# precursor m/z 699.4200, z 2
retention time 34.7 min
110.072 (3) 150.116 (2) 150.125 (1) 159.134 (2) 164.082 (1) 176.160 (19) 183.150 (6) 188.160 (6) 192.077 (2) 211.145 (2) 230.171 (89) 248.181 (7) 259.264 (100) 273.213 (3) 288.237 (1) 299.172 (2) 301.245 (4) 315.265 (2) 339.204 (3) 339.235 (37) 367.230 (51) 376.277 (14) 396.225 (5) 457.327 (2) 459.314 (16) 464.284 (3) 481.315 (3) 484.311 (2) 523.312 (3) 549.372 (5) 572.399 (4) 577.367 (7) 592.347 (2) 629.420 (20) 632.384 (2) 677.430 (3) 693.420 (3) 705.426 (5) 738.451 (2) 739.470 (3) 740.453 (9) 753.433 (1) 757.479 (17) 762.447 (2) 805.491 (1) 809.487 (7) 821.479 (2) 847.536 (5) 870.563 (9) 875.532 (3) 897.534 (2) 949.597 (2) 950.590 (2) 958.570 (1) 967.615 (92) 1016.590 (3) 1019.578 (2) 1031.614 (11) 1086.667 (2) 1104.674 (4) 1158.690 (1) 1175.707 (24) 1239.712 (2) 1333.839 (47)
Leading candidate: [+229.1629]-HPIQGLM[+15.9949]K[+229.1629]
Probability: 0.99
Modified residues: a TMT 6/10/11-plex tag on the N-terminus, oxidation on M7 and a TMT 6/10/11-plex tag on K8 | Calculated monoisotopic mass: 1396.8266 Da | Mass error: -0.9 ppm | Share of listed intensity explained: 59% | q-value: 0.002 | Protein's organism: Bacillus subtilis | Stretches of unproven order: none
Labelled peaks:
110.072 imm H
230.171 tag ion
299.172 int IQG
339.204 int PIQ
339.235 a1
367.230 b1
376.277 y1
396.225 int PIQG
459.314 y2-CH4SO
464.284 b2
523.312 y2
549.372 a3
572.399 y3-CH4SO
577.367 b3
629.420 y4-CH4SO
677.430 a4
693.420 y4
705.426 b4
757.479 y5-CH4SO
762.447 b5
821.479 y5
847.536 a6
870.563 y6-CH4SO
875.532 b6
958.570 b7-CH4SO
967.615 y7-CH4SO
1031.614 y7

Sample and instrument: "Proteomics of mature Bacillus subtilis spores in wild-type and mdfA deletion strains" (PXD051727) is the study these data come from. The sample was obtained from Bacillus subtilis PY79. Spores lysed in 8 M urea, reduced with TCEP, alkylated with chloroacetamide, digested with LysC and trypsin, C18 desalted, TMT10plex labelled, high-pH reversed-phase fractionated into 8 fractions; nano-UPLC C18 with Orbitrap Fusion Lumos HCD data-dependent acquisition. Sample conditions: strain: PY79; material: mature spores; extract: high pH reversed-phase peptide fraction; fraction: 6. Protease used: trypsin.